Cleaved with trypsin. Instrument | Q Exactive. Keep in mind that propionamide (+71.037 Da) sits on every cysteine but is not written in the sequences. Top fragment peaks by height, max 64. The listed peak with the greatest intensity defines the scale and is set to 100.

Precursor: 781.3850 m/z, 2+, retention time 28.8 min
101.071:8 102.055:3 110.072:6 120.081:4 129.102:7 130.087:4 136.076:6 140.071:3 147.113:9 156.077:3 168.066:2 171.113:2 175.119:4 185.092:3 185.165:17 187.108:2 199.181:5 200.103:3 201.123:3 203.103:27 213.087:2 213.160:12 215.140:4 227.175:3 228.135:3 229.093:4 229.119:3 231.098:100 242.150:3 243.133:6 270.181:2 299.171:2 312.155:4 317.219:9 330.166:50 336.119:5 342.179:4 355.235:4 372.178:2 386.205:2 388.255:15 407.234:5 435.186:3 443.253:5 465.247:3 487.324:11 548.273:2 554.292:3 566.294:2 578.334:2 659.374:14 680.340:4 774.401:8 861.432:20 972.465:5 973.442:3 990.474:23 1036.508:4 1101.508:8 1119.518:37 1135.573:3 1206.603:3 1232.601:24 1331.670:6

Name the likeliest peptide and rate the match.
TEVIEESDGDVAGLK - 99%

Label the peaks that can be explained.
102.055 = E immonium, 129.102 = y1-H2O, 130.087 = y1-NH3, 147.113 = y1, 171.113 = int VA, 185.165 = int VI-CO, 201.123 = int EV-CO, 203.103 = a2, 213.087 = b2-H2O, 213.160 = int VI, 215.140 = int IE-CO, 228.135 = int VAG, 229.119 = int EV, 231.098 = b2, 242.150 = int AGL, 243.133 = int IE, 312.155 = b3-H2O, 317.219 = y3, 330.166 = b3, 372.178 = int IEE, 388.255 = y4, 443.253 = b4, 487.324 = y5, 659.374 = y7, 774.401 = y8, 861.432 = y9, 972.465 = y10-H2O, 973.442 = y10-NH3, 990.474 = y10, 1101.508 = y11-H2O, 1119.518 = y11, 1232.601 = y12, 1331.670 = y13
Probably co-isolated: LLQAVEQVNYQQK [z=2] - 227.175 = b2, 355.235 = b3, 566.294 = y4, 680.340 = y5, 1036.508 = y8, 1135.573 = y9